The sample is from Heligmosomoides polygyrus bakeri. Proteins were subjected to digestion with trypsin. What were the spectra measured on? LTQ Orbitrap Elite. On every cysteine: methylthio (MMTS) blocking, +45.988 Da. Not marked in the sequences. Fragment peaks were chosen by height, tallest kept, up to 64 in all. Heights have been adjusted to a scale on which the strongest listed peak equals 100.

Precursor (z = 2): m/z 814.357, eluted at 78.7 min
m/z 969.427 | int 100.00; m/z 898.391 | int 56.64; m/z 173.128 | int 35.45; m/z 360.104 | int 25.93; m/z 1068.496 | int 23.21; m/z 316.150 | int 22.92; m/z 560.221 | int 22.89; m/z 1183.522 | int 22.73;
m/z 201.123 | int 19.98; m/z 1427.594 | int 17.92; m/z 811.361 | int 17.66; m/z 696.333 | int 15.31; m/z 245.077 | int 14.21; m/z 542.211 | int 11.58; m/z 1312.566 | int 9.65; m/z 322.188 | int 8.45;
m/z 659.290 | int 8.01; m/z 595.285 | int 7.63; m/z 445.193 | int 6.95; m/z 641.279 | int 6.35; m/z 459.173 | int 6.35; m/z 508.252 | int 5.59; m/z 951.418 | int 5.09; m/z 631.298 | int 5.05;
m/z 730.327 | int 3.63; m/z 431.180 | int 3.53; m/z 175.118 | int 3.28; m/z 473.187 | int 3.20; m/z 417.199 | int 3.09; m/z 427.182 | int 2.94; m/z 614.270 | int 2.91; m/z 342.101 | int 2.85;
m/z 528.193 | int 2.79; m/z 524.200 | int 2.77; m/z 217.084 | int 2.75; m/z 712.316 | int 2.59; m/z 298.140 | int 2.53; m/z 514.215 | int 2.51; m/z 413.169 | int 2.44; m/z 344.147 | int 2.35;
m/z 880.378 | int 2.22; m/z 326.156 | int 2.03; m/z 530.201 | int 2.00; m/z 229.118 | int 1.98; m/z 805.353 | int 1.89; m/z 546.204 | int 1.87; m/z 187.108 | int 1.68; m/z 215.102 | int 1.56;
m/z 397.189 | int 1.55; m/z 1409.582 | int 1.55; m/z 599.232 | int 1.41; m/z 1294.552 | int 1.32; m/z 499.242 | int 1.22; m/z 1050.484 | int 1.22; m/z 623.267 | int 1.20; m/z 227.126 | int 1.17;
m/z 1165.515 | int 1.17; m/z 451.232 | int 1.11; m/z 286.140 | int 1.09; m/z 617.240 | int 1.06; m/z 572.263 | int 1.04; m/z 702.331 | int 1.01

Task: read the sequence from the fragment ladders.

The neutral mass of the precursor (m/z 814.357, 2+) is 1626.699 Da.

With water plus a proton (19.018) as the starting point, the y ladder from the C-terminus reads:
y1 175.118: +156.100 = R
y2 322.188: +147.070 = F
y3 451.232: +129.044 = E
y4 508.252: +57.020 = G
y5 595.285: +87.033 = S
y6 696.333: +101.048 = T
y7 811.361: +115.028 = D
y8 898.391: +87.030 = S
y9 969.427: +71.036 = A
y10 1068.496: +99.069 = V
y11 1183.522: +115.026 = D
y12 1312.566: +129.044 = E
y13 1427.594: +115.028 = D
Step from the final y ion to the whole peptide (MH+): 200.11 = maybe L/I + S, or T + V; order not shown

Reading the b ions from the N-terminus, with a proton (1.007) as the start:
b2 201.123: +200.116 = maybe L/I + S, or T + V; order not shown
b3 316.150: +115.027 = D
b4 445.193: +129.043 = E
b5 560.221: +115.028 = D
b6 659.290: +99.069 = V
b7 730.327: +71.037 = A

These steps get as far as [gap 200.116]DEDVASDTSGEFR, leaving the gaps open.

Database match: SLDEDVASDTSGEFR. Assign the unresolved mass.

The gap of 200.116 is SL, calculated 200.116.
The whole peptide comes to 1626.701 Da, against 1626.699 measured.

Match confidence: 0.99
Fragment matches:
173.128 → a2
175.118 → y1
187.108 → int(DV-CO)
201.123 → b2
215.102 → int(DV)
217.084 → int(DT)
229.118 → int(LD)
245.077 → int(DE)
286.140 → int(DVA)
298.140 → b3-H2O
316.150 → b3
322.188 → y2
344.147 → int(EDV)
360.104 → int(DED)
417.199 → a4
427.182 → b4-H2O
445.193 → b4
451.232 → y3
459.173 → int(DEDV)
473.187 → int(LDED)
508.252 → y4
542.211 → b5-H2O
560.221 → b5
595.285 → y5
631.298 → a6
641.279 → b6-H2O
659.290 → b6
696.333 → y6
702.331 → a7
712.316 → b7-H2O
730.327 → b7
805.353 → precursor-H2O^2+
811.361 → y7
880.378 → y8-H2O
898.391 → y8
951.418 → y9-H2O
969.427 → y9
1050.484 → y10-H2O
1068.496 → y10
1165.515 → y11-H2O
1183.522 → y11
1294.552 → y12-H2O
1312.566 → y12
1409.582 → y13-H2O
1427.594 → y13